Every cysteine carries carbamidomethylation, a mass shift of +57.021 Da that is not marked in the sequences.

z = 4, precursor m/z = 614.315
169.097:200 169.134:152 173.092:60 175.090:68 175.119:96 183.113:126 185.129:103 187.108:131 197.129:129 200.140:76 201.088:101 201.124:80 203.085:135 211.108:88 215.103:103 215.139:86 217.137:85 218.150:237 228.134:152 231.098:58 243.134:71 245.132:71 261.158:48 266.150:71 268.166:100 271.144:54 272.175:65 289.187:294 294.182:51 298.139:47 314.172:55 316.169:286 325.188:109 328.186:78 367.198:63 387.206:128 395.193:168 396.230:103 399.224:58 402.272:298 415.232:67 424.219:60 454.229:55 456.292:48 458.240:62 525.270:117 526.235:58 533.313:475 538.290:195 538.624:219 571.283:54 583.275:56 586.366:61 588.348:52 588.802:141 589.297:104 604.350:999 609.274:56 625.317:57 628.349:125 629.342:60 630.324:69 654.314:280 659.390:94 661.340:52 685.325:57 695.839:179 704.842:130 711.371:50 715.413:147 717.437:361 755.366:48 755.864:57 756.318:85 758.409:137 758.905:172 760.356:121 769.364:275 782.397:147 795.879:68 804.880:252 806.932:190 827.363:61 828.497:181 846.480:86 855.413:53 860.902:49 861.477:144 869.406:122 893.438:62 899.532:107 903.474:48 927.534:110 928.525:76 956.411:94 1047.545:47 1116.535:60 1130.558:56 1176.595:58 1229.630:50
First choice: APVQEEKPPAEMTEAEIAMLAAK
Confidence: very strong, 99%
Competing matches: n/a
PTMs: none; Monoisotopic mass: 2453.2182 Da; Explained intensity: 64%; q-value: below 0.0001; Residues the ladder does not order: A1-P2, P8-A10, M12-T13, A22-K23
Fragment ions:
- 169.097: b2
- 169.134: int(PV-CO)
- 173.092: int(AE-CO)
- 175.090: int(AM-CO)
- 185.129: int(IA)
- 197.129: int(PV)
- 200.140: y2-H2O
- 201.088: int(AE)
- 201.124: y2-NH3
- 203.085: int(AM)
- 215.139: int(EI-CO)
- 217.137: int(ML-CO)
- 218.150: y2
- 228.134: int(VQ)
- 231.098: int(TE)
- 243.134: int(EI)
- 245.132: int(ML)
- 266.150: int(PPA)
- 268.166: b3
- 289.187: y3
- 298.139: int(PAE)
- 314.172: int(AEI)
- 316.169: int(IAM)
- 325.188: int(PVQ)
- 387.206: int(AMLA)
- 395.193: int(PPAE)
- 396.230: b4
- 402.272: y4
- 415.232: y8-NH3 2+
- 454.229: int(PVQE)
- 525.270: b5
- 526.235: int(PPAEM)
- 533.313: y5
- 583.275: int(PVQEE)
- 588.802: b11 2+
- 604.350: y6
- 654.314: b6
- 695.839: b13-H2O 2+
- 704.842: b13 2+
- 711.371: int(PVQEEK)
- 717.437: y7
- 760.356: b14-H2O 2+
- 769.364: b14 2+
- 782.397: b7
- 795.879: b15-H2O 2+
- 804.880: b15 2+
- 846.480: y8
- 860.902: b16-NH3 2+
- 869.406: b16 2+
- 1047.545: b10
- 1176.595: b11

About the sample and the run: Cleaved with trypsin. Frag. method: HCD.